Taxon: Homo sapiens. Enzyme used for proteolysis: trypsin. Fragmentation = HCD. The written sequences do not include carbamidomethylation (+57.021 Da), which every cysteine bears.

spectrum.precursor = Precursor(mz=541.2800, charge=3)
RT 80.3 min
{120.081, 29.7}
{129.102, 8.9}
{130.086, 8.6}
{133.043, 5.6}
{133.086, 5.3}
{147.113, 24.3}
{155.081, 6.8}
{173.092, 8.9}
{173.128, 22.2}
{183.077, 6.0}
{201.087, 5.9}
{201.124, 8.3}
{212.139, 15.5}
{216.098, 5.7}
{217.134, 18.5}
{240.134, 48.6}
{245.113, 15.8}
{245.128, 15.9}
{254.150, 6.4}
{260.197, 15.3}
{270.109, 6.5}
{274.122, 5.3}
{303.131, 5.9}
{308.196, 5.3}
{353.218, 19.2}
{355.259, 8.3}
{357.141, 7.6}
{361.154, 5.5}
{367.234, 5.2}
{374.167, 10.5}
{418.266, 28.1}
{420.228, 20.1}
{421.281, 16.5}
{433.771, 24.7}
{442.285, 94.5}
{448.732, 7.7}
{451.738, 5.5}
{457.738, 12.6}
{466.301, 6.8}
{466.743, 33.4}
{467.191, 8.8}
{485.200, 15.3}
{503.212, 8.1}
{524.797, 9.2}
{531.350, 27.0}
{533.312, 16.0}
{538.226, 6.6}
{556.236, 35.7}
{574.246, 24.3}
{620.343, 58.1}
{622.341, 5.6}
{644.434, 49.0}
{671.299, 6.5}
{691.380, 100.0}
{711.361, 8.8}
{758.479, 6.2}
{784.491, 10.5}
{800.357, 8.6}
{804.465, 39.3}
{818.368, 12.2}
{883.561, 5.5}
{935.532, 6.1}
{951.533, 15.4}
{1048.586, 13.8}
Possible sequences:
#1 EASSQAPFIASLCLK | 0.99
Mods: only the fixed ones; Calculated mass: 1620.8181 Da; Precursor mass error: +0.0 ppm; Backbone bonds with an ion: 11 of 14; Protein's organism: Homo sapiens; Precursor neutral mass: 1620.818 Da
Identified fragments: {"imm F": 120.081, "y(1)-H2O": 129.102, "y(1)-NH3": 130.086, "imm C(cam)": 133.043, "y(1)": 147.113, "a(2)": 173.092, "int SL-CO": 173.128, "b(2)-H2O": 183.077, "b(2)": 201.087, "int SL": 201.124, "int SQ": 216.098, "int PF-CO": 217.134, "int PF": 245.128, "y(2)": 260.197, "b(3)-H2O": 270.109, "int LC": 274.122, "int SSQ": 303.131, "b(4)-H2O": 357.141, "int SLC": 361.154, "int ASSQ": 374.167, "y(3)": 420.228, "b(5)-H2O": 485.200, "b(5)": 503.212, "y(9) 2+": 524.797, "y(4)": 533.312, "b(6)-H2O": 556.236, "b(6)": 574.246, "y(5)": 620.343, "b(7)": 671.299, "y(6)": 691.380, "b(8)-H2O": 800.357, "y(7)": 804.465, "b(8)": 818.368, "y(8)": 951.533, "y(9)": 1048.586}